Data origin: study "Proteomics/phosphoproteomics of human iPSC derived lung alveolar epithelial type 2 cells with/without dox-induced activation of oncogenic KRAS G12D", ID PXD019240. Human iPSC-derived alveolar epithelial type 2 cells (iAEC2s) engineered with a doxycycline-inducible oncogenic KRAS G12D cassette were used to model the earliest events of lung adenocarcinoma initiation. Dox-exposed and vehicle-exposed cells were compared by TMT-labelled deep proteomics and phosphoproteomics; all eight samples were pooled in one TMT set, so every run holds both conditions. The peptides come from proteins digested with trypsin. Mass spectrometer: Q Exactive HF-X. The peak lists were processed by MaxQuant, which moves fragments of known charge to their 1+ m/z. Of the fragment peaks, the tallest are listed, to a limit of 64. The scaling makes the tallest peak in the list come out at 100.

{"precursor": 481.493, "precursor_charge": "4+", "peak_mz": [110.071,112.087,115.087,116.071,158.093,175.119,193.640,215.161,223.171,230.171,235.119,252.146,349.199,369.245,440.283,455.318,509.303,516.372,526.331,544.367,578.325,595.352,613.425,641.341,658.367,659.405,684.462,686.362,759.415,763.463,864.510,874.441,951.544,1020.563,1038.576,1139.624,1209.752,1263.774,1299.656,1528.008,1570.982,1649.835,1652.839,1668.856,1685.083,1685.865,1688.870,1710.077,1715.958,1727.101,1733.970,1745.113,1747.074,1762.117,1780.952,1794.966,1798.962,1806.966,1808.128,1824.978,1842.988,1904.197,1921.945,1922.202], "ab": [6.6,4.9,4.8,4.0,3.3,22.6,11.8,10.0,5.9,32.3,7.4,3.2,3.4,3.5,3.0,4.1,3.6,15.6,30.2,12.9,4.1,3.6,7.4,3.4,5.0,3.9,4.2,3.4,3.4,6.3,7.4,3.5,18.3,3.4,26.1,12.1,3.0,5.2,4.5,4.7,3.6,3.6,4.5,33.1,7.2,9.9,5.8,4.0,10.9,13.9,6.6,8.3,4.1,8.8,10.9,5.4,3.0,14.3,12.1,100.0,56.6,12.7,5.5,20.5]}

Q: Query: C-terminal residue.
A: It is arginine (R).

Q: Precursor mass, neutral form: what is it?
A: Neutral mass = 4 × (m/z − 1.00728) = 1921.943 Da.

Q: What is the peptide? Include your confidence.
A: [TMT6plex]-RAS[Phospho]C[Carbamidomethyl]TSSTSGSK[TMT6plex]R (confidence 0.98)

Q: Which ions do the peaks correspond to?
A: Imm-R-NH3 (112.087) | y1-NH3 (158.093) | y1 (175.119) | b1²⁺ (193.640) | cleaved tag (230.171) | b2-NH3 (440.283) | b3-H3PO4 (526.331) | y4-NH3 (659.405) | b4-H3PO4 (686.362) | y5 (763.463) | y6 (864.510) | b6-H3PO4 (874.441) | y7 (951.544) | y8-H2O (1020.563) | y8 (1038.576) | y9 (1139.624) | y10 (1299.656)

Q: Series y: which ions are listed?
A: y1, y5, y6, y7, y8, y9 and y10.

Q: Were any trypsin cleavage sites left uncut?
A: 2; cleavage was missed after R1 and K12.

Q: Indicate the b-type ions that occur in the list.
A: b1.

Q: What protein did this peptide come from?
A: Glycogen [starch] synthase, muscle (GYS1, P13807), residues 696 to 708.